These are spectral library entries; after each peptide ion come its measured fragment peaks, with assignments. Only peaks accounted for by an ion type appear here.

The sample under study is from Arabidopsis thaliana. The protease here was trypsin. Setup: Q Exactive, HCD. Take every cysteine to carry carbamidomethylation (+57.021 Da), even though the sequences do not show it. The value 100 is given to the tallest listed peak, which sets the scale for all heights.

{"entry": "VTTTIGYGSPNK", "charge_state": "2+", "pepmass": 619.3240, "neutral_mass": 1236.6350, "ions": [[86.097, 53, "L/I immonium"], [87.056, 7, "N immonium"], [129.102, 50, "y(1)-H2O+"], [130.087, 15, "y(1)-NH3+"], [136.076, 18, "Y immonium"], [145.061, 4, "int(GS)"], [147.113, 12, "y(1)+"], [157.098, 6, "int(SP-CO)"], [167.081, 5, "int(SP-H2O)"], [173.128, 53, "a(2)+"], [175.107, 6, "int(TT-CO)"], [183.112, 23, "b(2)-H2O+"], [185.092, 28, "int(SP)"], [201.123, 45, "b(2)+"], [203.102, 14, "int(TT)"], [212.103, 19, "int(PN)"], [221.092, 5, "int(GY)"], [242.114, 6, "int(GSP)"], [244.130, 5, "y(2)-NH3+"], [261.155, 13, "y(2)+"], [284.160, 13, "b(3)-H2O+"], [340.198, 11, "y(3)-H2O+"], [341.181, 22, "y(3)-NH3+"], [358.208, 100, "y(3)+"], [385.208, 27, "b(4)-H2O+"], [427.228, 4, "y(4)-H2O+"], [445.241, 21, "y(4)+"], [484.249, 9, "y(5)-H2O+"], [502.260, 27, "y(5)+"], [665.324, 21, "y(6)+"], [704.328, 8, "y(7)-H2O+"], [705.323, 6, "y(7)-NH3+"], [722.345, 87, "y(7)+"], [835.432, 35, "y(8)+"], [936.478, 18, "y(9)+"], [1019.507, 4, "y(10)-H2O+"], [1037.529, 16, "y(10)+"]]}
Probability: 99%